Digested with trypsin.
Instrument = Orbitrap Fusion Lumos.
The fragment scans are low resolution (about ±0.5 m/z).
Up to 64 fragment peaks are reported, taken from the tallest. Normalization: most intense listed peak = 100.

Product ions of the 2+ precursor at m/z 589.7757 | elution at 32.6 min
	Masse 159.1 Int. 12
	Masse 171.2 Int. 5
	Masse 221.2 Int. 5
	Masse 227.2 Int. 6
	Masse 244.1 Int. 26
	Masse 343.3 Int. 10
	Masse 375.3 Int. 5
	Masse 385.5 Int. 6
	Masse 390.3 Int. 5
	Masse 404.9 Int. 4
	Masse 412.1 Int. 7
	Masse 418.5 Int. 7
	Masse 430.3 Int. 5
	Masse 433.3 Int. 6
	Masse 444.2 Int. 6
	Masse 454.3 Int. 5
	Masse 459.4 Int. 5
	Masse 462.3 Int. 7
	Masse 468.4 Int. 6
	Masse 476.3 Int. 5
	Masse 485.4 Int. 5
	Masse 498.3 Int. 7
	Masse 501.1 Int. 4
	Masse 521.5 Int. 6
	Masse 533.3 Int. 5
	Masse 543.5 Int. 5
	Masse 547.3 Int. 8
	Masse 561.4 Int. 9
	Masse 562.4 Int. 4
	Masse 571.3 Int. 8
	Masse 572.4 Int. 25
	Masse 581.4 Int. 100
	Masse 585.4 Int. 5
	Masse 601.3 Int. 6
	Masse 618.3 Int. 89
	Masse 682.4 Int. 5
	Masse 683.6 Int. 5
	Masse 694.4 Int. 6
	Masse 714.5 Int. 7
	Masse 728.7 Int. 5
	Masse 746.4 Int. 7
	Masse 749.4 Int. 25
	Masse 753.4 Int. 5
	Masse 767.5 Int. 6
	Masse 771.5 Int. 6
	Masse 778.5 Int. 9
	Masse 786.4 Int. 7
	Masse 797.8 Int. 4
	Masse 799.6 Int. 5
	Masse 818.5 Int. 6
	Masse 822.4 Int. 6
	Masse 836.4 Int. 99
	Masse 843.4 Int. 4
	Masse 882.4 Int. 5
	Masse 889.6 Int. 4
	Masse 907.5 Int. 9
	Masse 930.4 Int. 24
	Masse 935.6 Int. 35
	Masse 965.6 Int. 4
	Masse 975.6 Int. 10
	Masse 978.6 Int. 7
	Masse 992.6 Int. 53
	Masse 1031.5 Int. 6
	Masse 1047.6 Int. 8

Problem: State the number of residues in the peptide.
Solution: A total of 10 residues.

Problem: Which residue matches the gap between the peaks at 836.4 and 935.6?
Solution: It works out to 99.2, which fits valine (V) (residue mass 99.1).

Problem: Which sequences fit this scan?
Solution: {"WGVSMPSMQR": 0.99}

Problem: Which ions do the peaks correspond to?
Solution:
244.1,b2
343.3,b3
430.3,b4
533.3,a5
543.5,b5-H2O
561.4,b5
562.4,b5 isotope
601.3,y5-NH3
618.3,y5
749.4,y6
818.5,y7-H2O
836.4,y7
935.6,y8
975.6,y9-NH3
992.6,y9